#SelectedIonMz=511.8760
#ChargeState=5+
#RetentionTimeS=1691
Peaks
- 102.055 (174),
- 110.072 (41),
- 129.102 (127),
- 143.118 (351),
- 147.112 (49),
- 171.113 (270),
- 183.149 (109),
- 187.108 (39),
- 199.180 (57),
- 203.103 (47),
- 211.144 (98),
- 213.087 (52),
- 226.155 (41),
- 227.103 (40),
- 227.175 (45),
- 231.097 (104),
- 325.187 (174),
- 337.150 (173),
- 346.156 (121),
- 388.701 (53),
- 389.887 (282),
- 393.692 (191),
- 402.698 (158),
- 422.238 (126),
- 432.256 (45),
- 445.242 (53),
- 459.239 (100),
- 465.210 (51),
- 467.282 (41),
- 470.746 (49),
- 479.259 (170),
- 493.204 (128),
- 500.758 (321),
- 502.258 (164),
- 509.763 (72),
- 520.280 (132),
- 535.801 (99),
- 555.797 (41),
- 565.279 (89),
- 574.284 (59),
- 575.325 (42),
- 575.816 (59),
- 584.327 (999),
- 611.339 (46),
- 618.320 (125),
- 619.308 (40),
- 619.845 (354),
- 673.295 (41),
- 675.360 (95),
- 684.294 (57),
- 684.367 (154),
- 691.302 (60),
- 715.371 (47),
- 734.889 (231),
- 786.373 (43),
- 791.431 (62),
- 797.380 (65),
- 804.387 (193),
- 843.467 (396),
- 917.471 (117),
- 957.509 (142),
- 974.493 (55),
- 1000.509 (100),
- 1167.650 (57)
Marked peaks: y1 (147.112), y3 (432.256), y5 (618.320), y7 (843.467), y7 2+ (422.238), y8 (957.509), y8 2+ (479.259), y9 2+ (535.801), y10 (1167.650), y10 2+ (584.327), y10 3+ (389.887), y11 2+ (619.845), y12 2+ (684.367), y13 2+ (734.889), y14 2+ (791.431), b2 (171.113), b9 (974.493), y1-H2O (129.102), y8-NH3 2+ (470.746), y10-H2O 2+ (575.325), y10-NH3 2+ (575.816), y12-H2O 2+ (675.360), a2 (143.118), int(PL-CO) (183.149), int(LL-CO) (199.180), int(TE-CO) (203.103), int(PL) (211.144), int(TE-H2O) (213.087), int(PK) (226.155), int(PE) (227.103), int(LL) (227.175), int(TE) (231.097), int(PLN) (325.187), int(EHPT) (465.210), int(PEEH) (493.204), int(PEEHPT) (691.302), imm E (102.055), imm H (110.072)
Best match: VAPEEHPTLLTEAPLNPKAN(+0.98)REK (98%)
Modified residues: deamidation on N20 | Molecular formula: C112H183N31O37 | Monoisotopic mass: 2554.3391 Da | Precursor mass error: +1.8 ppm | Share of listed intensity explained: 69% | Backbone bonds with an ion: 12 of 22

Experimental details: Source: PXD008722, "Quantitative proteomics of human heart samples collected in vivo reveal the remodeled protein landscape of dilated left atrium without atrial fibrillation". Material from Homo sapiens was analysed. The sample: material: right atrium biopsy; clinical group: mitral valve regurgitation; fraction: 8. For digestion, trypsin was used. Spectra from Q Exactive, fragmentation method HCD.